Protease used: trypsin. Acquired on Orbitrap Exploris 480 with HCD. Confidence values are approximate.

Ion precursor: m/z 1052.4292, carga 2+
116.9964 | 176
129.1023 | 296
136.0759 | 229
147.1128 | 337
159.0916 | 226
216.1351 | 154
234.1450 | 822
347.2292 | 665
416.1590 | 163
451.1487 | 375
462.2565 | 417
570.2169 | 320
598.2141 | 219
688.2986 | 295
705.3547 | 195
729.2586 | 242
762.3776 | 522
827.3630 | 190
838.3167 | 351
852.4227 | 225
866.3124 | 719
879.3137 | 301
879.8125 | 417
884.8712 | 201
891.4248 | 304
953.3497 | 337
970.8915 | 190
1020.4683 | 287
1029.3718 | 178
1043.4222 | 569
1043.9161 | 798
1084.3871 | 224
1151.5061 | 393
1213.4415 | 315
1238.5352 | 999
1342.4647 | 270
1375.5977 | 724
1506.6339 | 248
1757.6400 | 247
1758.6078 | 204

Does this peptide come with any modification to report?
None to report.

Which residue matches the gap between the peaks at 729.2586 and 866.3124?
The spacing of 137.0538 matches histidine (H), whose residue mass is 137.0589.

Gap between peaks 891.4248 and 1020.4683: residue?
The spacing of 129.0435 matches glutamate (E), whose residue mass is 129.0426.

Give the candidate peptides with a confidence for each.
YGDDFMHSMEEGGWDLSK (near certain, 99%)

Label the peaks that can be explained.
y1-H2O 129.1023
immonium Y 136.0759
y1 147.1128
immonium W 159.0916
y2-H2O 216.1351
y2 234.1450
y3 347.2292
internal-GGWD 416.1590
b4 451.1487
y4 462.2565
a5 570.2169
b5 598.2141
y12²⁺ 688.2986
y6 705.3547
b6 729.2586
y7 762.3776
y14²⁺ 827.3630
a7 838.3167
b7 866.3124
b15²⁺ 879.3137
b15²⁺ M+1 879.8125
y15²⁺ 884.8712
y8 891.4248
b8 953.3497
y17²⁺ 970.8915
y9 1020.4683
p-H2O²⁺ 1043.4222
p-NH3²⁺ 1043.9161
b9 1084.3871
y10 1151.5061
b10 1213.4415
y11 1238.5352
b11 1342.4647
y12 1375.5977
y13 1506.6339
b15 1757.6400